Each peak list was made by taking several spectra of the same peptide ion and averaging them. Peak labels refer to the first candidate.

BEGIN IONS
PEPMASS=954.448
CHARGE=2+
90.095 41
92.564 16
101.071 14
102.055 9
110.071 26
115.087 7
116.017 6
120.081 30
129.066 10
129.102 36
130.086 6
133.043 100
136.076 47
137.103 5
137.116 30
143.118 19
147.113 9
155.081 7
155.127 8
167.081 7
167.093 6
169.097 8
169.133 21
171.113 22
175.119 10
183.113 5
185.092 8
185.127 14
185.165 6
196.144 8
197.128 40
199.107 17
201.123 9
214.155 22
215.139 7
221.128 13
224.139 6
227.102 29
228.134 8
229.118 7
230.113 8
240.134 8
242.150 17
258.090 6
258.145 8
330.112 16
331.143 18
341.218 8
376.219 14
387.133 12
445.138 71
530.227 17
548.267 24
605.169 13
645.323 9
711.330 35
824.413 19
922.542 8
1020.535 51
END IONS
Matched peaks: 147.11 y1+ | 376.22 y3+ | 548.27 y5+ | 711.33 y6+ | 824.41 y7+ | 1020.54 y9+ | 171.11 b2+ | 331.14 b3+ | 129.10 y1-H2O+ | 130.09 y1-NH3+ | 258.15 y2-NH3+ | 143.12 a2+ | 330.11 internal PEC | 387.13 internal C[Carbamidomethyl]PE | 445.14 internal PECD | 645.32 internal PVIYGD | 101.07 immonium Q | 102.06 immonium E | 133.04 immonium C(cam) | 136.08 immonium Y
ID: VAC[Carbamidomethyl]PECDIPVIYGDTQK
How sure: 99%
Other contenders: none found
PTMs: carbamidomethylation on C3 | Elemental formula: C82H130N20O28S2 | Share of listed intensity explained: 51% | Protein: Penicillin-binding protein 1A (mrcA, P02918) | Location: 610-626

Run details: Source organism: Escherichia coli. Tandem mass spectra were obtained by HCD.